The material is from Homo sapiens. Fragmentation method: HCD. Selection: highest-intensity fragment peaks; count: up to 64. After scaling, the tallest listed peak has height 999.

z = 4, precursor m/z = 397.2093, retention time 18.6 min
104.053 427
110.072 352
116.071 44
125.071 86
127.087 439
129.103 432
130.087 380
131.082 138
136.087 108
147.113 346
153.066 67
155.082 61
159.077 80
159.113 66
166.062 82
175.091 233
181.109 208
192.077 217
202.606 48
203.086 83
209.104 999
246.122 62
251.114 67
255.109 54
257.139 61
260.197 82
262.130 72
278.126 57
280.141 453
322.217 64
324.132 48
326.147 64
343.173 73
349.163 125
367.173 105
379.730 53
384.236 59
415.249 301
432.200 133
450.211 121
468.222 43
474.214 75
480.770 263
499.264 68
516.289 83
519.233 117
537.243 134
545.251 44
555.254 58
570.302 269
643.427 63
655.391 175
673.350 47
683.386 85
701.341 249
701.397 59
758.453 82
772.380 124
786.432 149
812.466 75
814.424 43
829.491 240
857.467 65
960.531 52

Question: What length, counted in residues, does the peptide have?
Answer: Length: 15 residues.

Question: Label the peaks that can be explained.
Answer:
- y1+, 147.11
- y2+, 260.20
- y5+, 643.43
- y5++, 322.22
- y6+, 758.45
- y6++, 379.73
- y7+, 829.49
- y7++, 415.25
- y8+, 960.53
- y8++, 480.77
- y9++, 516.29
- b2+, 209.10
- b3+, 280.14
- b4+, 367.17
- b5+, 468.22
- b6+, 555.25
- y1-H2O+, 129.10
- y1-NH3+, 130.09
- y7-NH3+, 812.47
- b3-H2O+, 262.13
- b4-H2O+, 349.16
- b5-H2O+, 450.21
- b6-H2O+, 537.24
- a2+, 181.11
- AS-CO internal, 131.08
- AS internal, 159.08
- AM-CO internal, 175.09
- AM internal, 203.09
- ADR internal, 343.17
- RIN internal, 384.24
- MADR internal, 474.21
- DRIN internal, 499.26
- Imm-M, 104.05
- Imm-H, 110.07

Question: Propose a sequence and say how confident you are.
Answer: AHASTSAMADRINIK [0.99]

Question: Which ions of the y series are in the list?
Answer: y1, y2, y5, y6, y7, y8 and y9.

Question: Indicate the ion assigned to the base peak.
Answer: For m/z 209.104, the assignment is b2+: the first 2 residues (AH), charge 1+.